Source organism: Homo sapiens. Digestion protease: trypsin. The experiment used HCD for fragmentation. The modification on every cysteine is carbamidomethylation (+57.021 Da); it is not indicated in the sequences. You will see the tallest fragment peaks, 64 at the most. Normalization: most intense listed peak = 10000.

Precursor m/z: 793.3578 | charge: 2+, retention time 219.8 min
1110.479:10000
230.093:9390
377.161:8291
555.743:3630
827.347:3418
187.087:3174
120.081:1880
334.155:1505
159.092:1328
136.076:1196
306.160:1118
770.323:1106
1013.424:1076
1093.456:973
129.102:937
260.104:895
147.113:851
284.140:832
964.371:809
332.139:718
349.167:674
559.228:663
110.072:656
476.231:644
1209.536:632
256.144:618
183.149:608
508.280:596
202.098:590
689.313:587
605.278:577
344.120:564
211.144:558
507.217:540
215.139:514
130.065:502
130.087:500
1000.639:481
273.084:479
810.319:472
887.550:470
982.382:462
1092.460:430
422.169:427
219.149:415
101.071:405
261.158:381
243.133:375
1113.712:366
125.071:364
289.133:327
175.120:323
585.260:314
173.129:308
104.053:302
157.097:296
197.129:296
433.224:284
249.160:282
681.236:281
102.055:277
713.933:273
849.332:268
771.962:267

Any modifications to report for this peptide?
Yes. Mods: carbamylation on the N-terminus.

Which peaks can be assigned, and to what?
147.113 -> y1+ | 422.169 -> y3+ | 559.228 -> y4+ | 770.323 -> y6+ | 827.347 -> y7+ | 1013.424 -> y8+ | 507.217 -> y8++ | 1110.479 -> y9+ | 555.743 -> y9++ | 605.278 -> y10++ | 230.093 -> b1+ | 377.161 -> b2+ | 476.231 -> b3+ | 129.102 -> y1-H2O+ | 130.087 -> y1-NH3+ | 810.319 -> y7-NH3+ | 1092.460 -> y9-H2O+ | 1093.456 -> y9-NH3+ | 202.098 -> a1+ | 349.167 -> a2+ | 197.129 -> internal VP | 256.144 -> internal PW-CO | 284.140 -> internal PW | 689.313 -> internal PWGPNH | 110.072 -> imm(H) | 120.081 -> imm(F) | 159.092 -> imm(W)

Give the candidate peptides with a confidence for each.
[Carbamyl]-WFVPWGPNHCDK 0.99

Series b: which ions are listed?
b1, b2 and b3.

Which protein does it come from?
Protein wntless homolog (WLS, Q5T9L3), residues 62 to 73.

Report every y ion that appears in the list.
y1, y3, y4, y6, y7, y8, y9 and y10.